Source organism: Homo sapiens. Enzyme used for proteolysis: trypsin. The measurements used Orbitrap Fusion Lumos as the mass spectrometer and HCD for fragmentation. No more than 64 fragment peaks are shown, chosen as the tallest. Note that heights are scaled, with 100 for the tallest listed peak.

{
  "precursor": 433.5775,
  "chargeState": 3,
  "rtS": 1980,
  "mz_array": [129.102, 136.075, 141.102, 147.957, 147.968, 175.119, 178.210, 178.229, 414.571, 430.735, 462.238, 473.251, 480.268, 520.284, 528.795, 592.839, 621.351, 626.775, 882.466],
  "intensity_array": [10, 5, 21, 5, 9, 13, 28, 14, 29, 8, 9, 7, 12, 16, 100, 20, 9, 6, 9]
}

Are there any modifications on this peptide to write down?
Yes, as follows: a diglycine remnant of ubiquitin on K1.

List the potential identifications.
K[GG]PVRLESAER 0.99

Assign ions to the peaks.
y1 at 175.119; y7^2 at 430.735; y4 at 462.238; y8^2 at 480.268; y9-17^2 at 520.284; y9^2 at 528.795

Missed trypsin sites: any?
1, located after R4.

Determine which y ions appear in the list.
y1, y4, y7, y8 and y9.

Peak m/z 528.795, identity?
The peak at m/z 528.795 is y9^2: the last 9 residues (PVRLESAER), charge 2+.